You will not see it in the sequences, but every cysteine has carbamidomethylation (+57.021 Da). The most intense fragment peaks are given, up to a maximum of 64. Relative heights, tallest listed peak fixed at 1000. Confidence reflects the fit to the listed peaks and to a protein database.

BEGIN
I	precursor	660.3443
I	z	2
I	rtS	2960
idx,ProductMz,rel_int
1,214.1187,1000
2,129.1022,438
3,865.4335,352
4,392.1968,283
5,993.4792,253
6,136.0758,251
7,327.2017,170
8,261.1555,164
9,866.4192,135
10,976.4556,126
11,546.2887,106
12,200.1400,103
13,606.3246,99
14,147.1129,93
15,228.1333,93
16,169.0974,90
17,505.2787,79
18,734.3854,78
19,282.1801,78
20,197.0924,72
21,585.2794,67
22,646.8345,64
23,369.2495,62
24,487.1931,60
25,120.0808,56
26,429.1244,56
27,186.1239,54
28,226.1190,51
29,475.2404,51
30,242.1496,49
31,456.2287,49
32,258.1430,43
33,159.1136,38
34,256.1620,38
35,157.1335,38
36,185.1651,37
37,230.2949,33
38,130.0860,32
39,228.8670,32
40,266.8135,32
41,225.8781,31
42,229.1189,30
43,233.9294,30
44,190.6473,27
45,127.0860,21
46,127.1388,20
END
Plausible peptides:
#1 VNIQMQTIMNK (near certain)
Modifications: none; Chemical formula: C55H98N16O17S2; Calculated mass: 1318.6737 Da; Bond coverage: 9 of 10; Source protein: Uncharacterized protein (PF3D7_1105800, Q8IIU5); Organism: Plasmodium falciparum; Observed mass: 1318.674 Da
Interpreted peaks:
- y(1), 147.11
- y(2), 261.16
- y(3), 392.20
- y(4), 505.28
- y(5), 606.32
- y(6), 734.39
- y(7), 865.43
- y(8), 993.48
- b(2), 214.12
- b(3), 327.20
- y(1)-H2O, 129.10
- y(1)-NH3, 130.09
- y(8)-NH3, 976.46
- b(2)-NH3, 197.09
- a(2), 186.12
- internal-NI-CO, 200.14
- internal-NI, 228.13
- internal-IQ, 242.15

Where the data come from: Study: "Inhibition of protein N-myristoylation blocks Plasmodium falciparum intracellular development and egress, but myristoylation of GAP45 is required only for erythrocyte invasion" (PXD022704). The sample originates from Plasmodium falciparum 3D7. Experimental condition: strain: 3D7; material: schizont-stage parasites (saponin-lysed infected erythrocytes); treatment: vehicle (DMSO); time: 11 hours labelling, 34 to 45 hours post-invasion; medium: RPMI 1640 with Albumax II; extract: YnMyr-labelled proteins, neutravidin enriched. For digestion, trypsin was used. The mass spectrometer used for acquisition was Q Exactive.